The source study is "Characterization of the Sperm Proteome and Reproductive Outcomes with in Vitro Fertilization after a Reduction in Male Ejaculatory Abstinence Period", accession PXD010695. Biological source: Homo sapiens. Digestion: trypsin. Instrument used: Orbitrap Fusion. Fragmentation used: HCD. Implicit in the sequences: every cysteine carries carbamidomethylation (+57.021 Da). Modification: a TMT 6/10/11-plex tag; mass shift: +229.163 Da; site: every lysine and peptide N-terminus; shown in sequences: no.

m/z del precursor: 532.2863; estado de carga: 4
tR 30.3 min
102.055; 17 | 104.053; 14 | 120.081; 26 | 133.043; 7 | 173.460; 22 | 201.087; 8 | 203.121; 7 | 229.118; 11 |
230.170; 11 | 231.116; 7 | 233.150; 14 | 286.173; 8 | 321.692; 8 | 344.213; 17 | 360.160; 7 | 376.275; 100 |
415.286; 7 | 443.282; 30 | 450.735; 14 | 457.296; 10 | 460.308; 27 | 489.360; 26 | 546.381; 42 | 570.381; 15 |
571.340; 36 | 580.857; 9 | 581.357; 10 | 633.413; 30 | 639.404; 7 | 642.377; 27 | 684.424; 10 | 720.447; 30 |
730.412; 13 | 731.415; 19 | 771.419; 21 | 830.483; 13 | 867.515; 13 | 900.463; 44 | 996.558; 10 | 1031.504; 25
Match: NVQAEEMVEFSSGLK
ID confidence: 99%
Modifications: only the fixed ones | Molecular formula: C87[13C]8H154N20[15N]2O30S | Precursor mass error: +1.4 ppm | Cleavages seen: 14 of 14 | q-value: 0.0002 | Order not fixed by the main ion series: none
Interpreted peaks:
| m/z | ion |
|---|---|
| 376.275 | y1 |
| 489.360 | y2 |
| 546.381 | y3 |
| 633.413 | y4 |
| 720.447 | y5 |
| 867.515 | y6 |
| 996.558 | y7 |
| 344.213 | b1 |
| 443.282 | b2 |
| 571.340 | b3 |
| 642.377 | b4 |
| 771.419 | b5 |
| 900.463 | b6 |
| 1031.504 | b7 |
| 415.286 | a2 |
| 201.087 | int(AE) |
| 203.121 | int(MV-CO) |
| 229.118 | int(VE) |
| 231.116 | int(MV) |
| 360.160 | int(EMV) |
| 102.055 | imm(E) |
| 104.053 | imm(M) |
| 120.081 | imm(F) |
| 230.170 | cleaved tag |